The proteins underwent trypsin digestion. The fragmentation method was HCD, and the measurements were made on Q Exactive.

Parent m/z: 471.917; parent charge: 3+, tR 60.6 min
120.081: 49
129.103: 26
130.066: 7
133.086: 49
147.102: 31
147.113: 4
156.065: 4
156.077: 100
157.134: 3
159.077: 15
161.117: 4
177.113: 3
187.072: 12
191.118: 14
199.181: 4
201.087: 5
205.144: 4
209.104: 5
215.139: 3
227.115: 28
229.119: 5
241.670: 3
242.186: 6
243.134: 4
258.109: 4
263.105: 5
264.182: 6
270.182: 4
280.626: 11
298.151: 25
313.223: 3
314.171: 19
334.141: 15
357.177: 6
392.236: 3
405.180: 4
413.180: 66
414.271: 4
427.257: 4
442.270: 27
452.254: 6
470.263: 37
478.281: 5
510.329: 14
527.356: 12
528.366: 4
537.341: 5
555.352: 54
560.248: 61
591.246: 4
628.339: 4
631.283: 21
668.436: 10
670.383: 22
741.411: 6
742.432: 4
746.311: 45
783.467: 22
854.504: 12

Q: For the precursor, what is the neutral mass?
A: 1412.729 Da. Working: subtract the proton mass 1.00728 from the m/z, then multiply by 3.

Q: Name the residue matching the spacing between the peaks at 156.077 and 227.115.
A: Taking the difference yields 71.038, in agreement with alanine (A), residue mass 71.037.

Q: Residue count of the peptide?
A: It contains 13 residues.

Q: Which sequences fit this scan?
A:
#1 IKAEIIDAFDAAH | near certain

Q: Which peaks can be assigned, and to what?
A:
- 156.08: y1
- 413.18: y4
- 560.25: y5
- 555.35: b5
- 120.08: imm. F
- 746.31: y7
- 227.12: y2
- 442.27: b4
- 298.15: y3
- 783.47: b7
- 631.28: y6
- 314.17: int(AEI)
- 334.14: int(DAF)
- 159.08: int(DA-CO)
- 527.36: a5
- 854.50: b8
- 187.07: int(DA)
- 280.63: y5++
- 668.44: b6
- 242.19: b2
- 537.34: b5-H2O
- 201.09: int(AE)
- 229.12: int(ID)
- 209.10: y2-H2O
- 263.11: int(FD)
- 414.27: a4
- 258.11: int(DAA)
- 243.13: int(EI)
- 405.18: int(AFDA)
- 427.26: int(AEII)
- 392.24: b7++
- 313.22: b3
- 215.14: int(EI-CO)

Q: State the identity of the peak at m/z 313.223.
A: m/z 313.223 corresponds to b3, i.e. the first 3 residues (IKA), charge 1+.